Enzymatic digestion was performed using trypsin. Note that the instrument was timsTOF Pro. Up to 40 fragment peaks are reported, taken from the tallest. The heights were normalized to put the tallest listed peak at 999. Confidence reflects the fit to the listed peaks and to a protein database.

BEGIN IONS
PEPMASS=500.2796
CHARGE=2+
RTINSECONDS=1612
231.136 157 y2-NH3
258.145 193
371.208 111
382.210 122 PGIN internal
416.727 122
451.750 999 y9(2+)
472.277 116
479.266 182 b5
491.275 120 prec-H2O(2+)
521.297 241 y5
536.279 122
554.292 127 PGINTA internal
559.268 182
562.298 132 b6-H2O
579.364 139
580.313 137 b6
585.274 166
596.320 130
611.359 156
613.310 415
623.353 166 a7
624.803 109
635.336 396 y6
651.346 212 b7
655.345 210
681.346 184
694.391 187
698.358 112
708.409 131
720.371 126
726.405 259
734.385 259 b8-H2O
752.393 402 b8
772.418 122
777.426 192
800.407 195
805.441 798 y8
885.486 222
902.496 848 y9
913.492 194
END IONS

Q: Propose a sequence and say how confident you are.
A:
- PPGINTATTK	firm, 99%